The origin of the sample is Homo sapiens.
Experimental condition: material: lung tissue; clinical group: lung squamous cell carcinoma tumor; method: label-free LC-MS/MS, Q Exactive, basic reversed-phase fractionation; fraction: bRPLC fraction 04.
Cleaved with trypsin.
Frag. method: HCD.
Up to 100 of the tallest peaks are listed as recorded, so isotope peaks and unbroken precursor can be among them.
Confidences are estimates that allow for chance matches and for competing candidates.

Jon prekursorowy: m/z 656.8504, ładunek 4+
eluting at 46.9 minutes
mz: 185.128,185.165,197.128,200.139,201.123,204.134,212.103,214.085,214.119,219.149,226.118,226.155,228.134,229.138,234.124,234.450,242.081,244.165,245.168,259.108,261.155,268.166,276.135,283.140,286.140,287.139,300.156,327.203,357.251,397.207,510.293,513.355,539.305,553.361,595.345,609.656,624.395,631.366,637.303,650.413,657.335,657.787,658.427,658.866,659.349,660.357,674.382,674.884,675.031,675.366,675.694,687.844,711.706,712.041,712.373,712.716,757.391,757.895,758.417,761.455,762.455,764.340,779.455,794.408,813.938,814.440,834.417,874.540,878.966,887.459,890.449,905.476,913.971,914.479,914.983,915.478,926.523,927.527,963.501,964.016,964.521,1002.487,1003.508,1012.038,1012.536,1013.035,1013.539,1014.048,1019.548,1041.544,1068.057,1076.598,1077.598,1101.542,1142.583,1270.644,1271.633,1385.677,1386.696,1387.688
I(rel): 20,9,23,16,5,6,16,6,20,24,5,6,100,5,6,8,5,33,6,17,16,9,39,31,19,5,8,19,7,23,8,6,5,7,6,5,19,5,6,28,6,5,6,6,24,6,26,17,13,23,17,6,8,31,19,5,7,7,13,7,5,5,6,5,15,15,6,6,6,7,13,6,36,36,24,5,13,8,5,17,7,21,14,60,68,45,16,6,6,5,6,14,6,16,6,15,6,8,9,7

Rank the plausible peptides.
(carb)-ALVFQPVAELKDQTDFEHRIPK
Match confidence: 99%

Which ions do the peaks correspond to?
200.139 = a2, 226.155 = y2-H2O, 228.134 = b2, 229.138 = b2 M+1, 244.165 = y2, 245.168 = y2 M+1, 268.166 = int PVA, 300.156 = int VAE, 327.203 = b3, 357.251 = y3, 397.207 = int PVAE, 510.293 = int PVAEL, 513.355 = y4, 609.656 = y15³⁺, 650.413 = y5, 675.031 = y17³⁺, 675.366 = y17³⁺ M+1, 675.694 = y17³⁺ M+2, 757.391 = y12²⁺, 757.895 = y12²⁺ M+1, 761.455 = y6-H2O, 762.455 = y6-H2O M+1, 779.455 = y6, 794.408 = b20³⁺, 813.938 = y13²⁺, 814.440 = y13²⁺ M+1, 905.476 = y15-NH3²⁺, 913.971 = y15²⁺, 914.479 = y15²⁺ M+1, 914.983 = y15²⁺ M+2, 915.478 = y15²⁺ M+3, 926.523 = y7, 927.527 = y7 M+1, 963.501 = y16²⁺, 1003.508 = y17-NH3²⁺, 1012.038 = y17²⁺, 1012.536 = y17²⁺ M+1, 1013.035 = y17²⁺ M+2, 1013.539 = y17²⁺ M+3, 1041.544 = y8, 1142.583 = y9, 1270.644 = y10, 1385.677 = y11

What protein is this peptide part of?
ATP-dependent 6-phosphofructokinase, muscle type (PFKM, P08237), residues 717 to 738.

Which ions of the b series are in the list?
b2, b3 and b20.